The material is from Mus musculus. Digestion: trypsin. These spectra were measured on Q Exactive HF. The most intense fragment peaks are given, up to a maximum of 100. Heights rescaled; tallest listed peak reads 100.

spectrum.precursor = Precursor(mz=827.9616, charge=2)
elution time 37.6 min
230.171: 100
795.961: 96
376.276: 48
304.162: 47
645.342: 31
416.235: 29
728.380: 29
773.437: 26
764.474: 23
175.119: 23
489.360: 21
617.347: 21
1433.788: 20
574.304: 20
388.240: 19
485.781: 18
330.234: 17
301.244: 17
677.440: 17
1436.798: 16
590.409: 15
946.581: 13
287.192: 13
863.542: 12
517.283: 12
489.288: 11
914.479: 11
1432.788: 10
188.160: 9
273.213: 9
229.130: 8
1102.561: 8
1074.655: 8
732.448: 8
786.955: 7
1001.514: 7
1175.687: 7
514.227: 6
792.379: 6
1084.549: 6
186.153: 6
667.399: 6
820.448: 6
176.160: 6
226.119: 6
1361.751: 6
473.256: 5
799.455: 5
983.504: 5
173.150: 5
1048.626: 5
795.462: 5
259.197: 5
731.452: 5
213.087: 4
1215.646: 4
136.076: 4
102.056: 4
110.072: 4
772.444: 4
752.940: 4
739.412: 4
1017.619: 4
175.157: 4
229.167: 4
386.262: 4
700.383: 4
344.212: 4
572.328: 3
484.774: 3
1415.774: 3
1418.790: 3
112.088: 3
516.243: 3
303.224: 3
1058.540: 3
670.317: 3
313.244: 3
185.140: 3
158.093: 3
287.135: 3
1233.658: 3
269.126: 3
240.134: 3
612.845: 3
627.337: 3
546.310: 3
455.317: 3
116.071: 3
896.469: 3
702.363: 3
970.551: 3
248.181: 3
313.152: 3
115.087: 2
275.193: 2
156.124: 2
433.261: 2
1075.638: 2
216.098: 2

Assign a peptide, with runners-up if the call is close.
(tmt)-GETGAM(ox)VSSTLK(tmt)
Confidence: 0.99
Other possibilities: none found

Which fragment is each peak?
376.276 y1 | 489.360 y2 | 590.409 y3 | 677.440 y4 | 764.474 y5 | 863.542 y6 | 287.192 b1 | 416.235 b2 | 517.283 b3 | 574.304 b4 | 645.342 b5 | 792.379 b6 | 946.581 y7-CH4SO | 1017.619 y8-CH4SO | 1175.687 y10-CH4SO | 627.337 b5-H2O | 728.380 b6-CH4SO | 914.479 b8-CH4SO | 1001.514 b9-CH4SO | 1102.561 b10-CH4SO | 1215.646 b11-CH4SO | 259.197 a1 | 388.240 a2 | 489.288 a3 | 546.310 a4 | 617.347 a5 | 795.961 p-CH4SO^2 | 102.056 imm. E | 230.171 tag ion

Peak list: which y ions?
y1, y2, y3, y4, y5 and y6.